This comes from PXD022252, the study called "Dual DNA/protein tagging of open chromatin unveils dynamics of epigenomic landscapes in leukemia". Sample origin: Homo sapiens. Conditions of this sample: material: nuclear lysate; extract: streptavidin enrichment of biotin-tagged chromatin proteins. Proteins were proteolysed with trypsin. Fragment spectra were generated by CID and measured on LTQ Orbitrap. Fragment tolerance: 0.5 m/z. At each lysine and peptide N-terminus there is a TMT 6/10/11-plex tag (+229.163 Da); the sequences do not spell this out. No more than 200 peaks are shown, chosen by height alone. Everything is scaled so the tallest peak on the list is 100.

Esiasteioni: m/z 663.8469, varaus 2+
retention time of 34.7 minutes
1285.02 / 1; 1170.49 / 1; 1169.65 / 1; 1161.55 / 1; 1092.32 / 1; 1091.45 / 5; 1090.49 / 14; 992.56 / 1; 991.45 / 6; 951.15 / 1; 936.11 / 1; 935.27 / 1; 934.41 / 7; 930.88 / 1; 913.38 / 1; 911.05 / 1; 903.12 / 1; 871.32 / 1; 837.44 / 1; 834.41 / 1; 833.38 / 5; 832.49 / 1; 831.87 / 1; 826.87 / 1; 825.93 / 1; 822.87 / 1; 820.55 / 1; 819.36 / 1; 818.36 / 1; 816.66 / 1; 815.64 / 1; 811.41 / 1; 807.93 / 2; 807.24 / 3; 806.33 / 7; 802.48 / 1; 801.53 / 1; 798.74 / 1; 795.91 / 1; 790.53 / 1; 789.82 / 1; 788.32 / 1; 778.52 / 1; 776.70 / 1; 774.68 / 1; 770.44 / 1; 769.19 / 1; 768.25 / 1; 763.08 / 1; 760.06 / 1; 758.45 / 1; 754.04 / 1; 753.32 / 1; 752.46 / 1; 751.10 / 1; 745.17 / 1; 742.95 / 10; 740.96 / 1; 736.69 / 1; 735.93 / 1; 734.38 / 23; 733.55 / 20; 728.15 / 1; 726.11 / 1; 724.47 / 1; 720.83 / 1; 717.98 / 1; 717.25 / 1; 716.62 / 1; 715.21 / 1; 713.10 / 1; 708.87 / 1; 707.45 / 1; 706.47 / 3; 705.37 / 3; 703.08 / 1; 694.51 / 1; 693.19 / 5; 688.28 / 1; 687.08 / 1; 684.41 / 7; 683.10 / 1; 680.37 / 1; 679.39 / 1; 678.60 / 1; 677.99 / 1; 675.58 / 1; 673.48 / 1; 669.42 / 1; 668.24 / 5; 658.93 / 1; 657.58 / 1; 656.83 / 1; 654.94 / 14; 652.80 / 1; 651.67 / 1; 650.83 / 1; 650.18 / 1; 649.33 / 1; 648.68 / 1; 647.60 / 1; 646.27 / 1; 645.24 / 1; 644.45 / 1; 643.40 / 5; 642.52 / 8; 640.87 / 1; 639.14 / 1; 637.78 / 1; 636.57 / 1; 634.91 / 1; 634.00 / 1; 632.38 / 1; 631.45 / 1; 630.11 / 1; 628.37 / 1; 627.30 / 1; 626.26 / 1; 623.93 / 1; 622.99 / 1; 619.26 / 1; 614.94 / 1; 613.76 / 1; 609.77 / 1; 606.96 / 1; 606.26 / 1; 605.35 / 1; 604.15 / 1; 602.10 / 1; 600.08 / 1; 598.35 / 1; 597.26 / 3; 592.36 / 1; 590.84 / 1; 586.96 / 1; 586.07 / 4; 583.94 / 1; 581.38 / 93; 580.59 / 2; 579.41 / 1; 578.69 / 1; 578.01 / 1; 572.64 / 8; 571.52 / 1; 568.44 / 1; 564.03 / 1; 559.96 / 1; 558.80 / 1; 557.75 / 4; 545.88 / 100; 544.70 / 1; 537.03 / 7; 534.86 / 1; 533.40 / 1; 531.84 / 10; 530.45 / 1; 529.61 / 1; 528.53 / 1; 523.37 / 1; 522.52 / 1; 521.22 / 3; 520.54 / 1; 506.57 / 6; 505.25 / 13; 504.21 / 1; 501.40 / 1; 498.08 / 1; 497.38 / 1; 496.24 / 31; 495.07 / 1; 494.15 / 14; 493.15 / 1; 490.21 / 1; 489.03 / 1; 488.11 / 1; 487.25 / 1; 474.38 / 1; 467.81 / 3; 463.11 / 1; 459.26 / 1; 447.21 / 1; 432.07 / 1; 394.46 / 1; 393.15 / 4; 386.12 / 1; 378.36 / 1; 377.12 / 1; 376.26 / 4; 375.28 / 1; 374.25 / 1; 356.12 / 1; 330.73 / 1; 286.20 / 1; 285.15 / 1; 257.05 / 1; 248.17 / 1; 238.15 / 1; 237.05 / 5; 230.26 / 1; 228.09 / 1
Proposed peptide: YTPSQQGVAF, probable, 90%
PTMs: only the fixed ones | Formula: C58[13C]4H92N13[15N]O18 | Bond coverage: 4 of 9 | Protein match: SNW domain-containing protein 1 (SNW1, Q13573) | Measured neutral mass: 1325.679 Da | Stretches of unproven order: Y1-T2, P3-Q5, Q6-G7, A9-F10
Assignments:
237.05  y2
521.22  y5
833.38  y8
494.15  b2
806.33  b5
991.45  b7
1090.49  b8
654.94  precursor-H2O^2
495.07  b2+i
807.24  b5+i
834.41  y8+i
992.56  b7+i
1091.45  b8+i